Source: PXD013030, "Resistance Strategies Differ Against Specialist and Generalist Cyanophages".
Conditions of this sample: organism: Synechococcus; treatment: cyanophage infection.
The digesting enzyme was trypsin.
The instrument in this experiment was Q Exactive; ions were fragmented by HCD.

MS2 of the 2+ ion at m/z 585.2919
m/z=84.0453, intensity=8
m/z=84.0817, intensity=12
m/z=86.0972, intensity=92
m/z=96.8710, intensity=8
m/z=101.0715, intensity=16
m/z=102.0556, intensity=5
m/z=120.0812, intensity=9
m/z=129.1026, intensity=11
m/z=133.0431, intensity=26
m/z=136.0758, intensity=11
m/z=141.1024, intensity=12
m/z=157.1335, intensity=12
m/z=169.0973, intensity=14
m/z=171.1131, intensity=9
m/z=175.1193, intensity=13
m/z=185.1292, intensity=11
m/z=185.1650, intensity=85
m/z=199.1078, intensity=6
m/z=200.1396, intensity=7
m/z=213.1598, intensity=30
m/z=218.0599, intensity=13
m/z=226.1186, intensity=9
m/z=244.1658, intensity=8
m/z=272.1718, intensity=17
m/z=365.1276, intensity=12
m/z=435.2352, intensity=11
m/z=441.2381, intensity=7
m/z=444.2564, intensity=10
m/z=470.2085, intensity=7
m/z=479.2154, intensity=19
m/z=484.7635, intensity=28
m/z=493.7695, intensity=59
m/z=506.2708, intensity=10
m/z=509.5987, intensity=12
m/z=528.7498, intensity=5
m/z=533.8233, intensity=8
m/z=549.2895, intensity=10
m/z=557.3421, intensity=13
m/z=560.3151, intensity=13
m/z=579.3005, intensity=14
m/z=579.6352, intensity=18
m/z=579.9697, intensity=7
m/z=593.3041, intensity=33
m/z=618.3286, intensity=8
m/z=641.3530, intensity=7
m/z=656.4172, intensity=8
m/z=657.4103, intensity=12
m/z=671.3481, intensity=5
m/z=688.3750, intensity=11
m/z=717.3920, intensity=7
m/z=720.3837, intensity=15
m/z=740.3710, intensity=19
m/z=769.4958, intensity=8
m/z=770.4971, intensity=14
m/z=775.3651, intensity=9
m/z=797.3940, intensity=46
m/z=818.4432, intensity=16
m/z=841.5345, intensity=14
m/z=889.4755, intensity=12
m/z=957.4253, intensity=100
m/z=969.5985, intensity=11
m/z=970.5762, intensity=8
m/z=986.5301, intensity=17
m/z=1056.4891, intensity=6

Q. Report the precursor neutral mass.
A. 1168.569 Da [(m/z − 1.00728) × 2].

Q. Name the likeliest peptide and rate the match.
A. IVC(cam)GFSAYPR
Assignment confidence: high

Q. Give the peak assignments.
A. 175.1193 -> y_1; 272.1718 -> y_2; 435.2352 -> y_3; 506.2708 -> y_4; 593.3041 -> y_5; 740.3710 -> y_6; 797.3940 -> y_7; 957.4253 -> y_8; 479.2154 -> y_8(2+); 1056.4891 -> y_9; 528.7498 -> y_9(2+); 213.1598 -> b_2; 470.2085 -> y_8-18(2+); 185.1650 -> a_2; 218.0599 -> C(cam)G internal; 365.1276 -> C(cam)GF internal; 86.0972 -> Imm-L/I; 120.0812 -> Imm-F; 133.0431 -> Imm-C(cam); 136.0758 -> Imm-Y

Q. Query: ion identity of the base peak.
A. The m/z 957.4253 peak is y_8, meaning the last 8 residues (CGFSAYPR), charge 1+.

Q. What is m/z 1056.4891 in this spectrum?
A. The peak at m/z 1056.4891 belongs to y_9, i.e. the last 9 residues (VCGFSAYPR), charge 1+.

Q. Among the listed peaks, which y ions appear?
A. y1, y2, y3, y4, y5, y6, y7, y8 and y9.

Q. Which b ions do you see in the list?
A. b2.